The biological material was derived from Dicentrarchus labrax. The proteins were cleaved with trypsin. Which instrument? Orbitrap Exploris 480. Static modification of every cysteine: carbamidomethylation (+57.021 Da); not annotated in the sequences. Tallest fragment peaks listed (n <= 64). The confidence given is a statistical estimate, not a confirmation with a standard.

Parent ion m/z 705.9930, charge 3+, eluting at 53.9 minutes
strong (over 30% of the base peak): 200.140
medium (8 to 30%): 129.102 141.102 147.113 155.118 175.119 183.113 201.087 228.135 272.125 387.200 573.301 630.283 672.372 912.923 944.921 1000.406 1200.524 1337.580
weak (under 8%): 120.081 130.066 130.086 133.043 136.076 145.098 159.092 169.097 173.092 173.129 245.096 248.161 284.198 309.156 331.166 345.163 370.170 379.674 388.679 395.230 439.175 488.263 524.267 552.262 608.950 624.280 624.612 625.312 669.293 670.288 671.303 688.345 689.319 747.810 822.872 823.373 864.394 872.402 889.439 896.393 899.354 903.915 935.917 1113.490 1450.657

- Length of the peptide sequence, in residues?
  The peptide has 18 residues.

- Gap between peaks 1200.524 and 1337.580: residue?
  The gap equals 137.056 and corresponds to histidine (H), which has a residue mass of 137.059.

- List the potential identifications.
  NIPM[Oxidation]GHIHSITNDCDFTK
ID confidence: confident
Lower-ranked matches: none

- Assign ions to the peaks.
  * 147.113 = y1
* 248.161 = y2
* 395.230 = y3
* 670.288 = y5
* 899.354 = y7
* 1000.406 = y8
* 1113.490 = y9
* 1200.524 = y10
* 1337.580 = y11
* 669.293 = y11++
* 1450.657 = y12
* 822.872 = y14++
* 896.393 = y15++
* 944.921 = y16++
* 630.283 = y16+++
* 228.135 = b2
* 129.102 = y1-H2O
* 130.086 = y1-NH3
* 864.394 = y15-CH4SO++
* 912.923 = y16-CH4SO++
* 935.917 = y16-H2O++
* 200.140 = a2
* 245.096 = int. PM[Oxidation]
* 439.175 = int. PM[Oxidation]GH
* 552.262 = int. PM[Oxidation]GHI
* 689.319 = int. PM[Oxidation]GHIH
* 120.081 = imm. F
* 133.043 = imm. C(cam)
* 823.373 = y14++ isotope